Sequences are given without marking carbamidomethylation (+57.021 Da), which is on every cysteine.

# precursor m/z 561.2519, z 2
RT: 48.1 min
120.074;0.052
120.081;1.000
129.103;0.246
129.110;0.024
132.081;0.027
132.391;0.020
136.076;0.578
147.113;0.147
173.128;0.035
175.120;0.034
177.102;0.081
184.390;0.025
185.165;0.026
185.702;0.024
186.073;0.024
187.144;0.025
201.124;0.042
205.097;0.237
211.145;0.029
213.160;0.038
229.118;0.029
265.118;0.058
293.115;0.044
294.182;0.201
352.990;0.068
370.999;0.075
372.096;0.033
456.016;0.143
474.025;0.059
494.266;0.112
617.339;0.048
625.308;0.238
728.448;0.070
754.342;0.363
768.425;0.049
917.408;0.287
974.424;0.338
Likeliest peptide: FGYEMAEFK (confidence 99%)
Calculated monoisotopic mass: 1120.4899 Da; Precursor mass error: -0.6 ppm; Bonds covered: 7 of 8; Protein: mRNA turnover protein 4 homolog (MRTO4, Q9UKD2); Residues: 193-201; Order not shown by the fragments: A6-E7
Marked peaks:
* 120.08 = imm(F)
* 129.10 = y1-H2O
* 136.08 = imm(Y)
* 147.11 = y1
* 177.10 = a2
* 205.10 = b2
* 265.12 = YE-CO internal
* 293.12 = YE internal
* 294.18 = y2
* 494.27 = y4
* 625.31 = y5
* 754.34 = y6
* 917.41 = y7
* 974.42 = y8

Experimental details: Sample source (organism): Homo sapiens. Tandem mass spectra were obtained by HCD.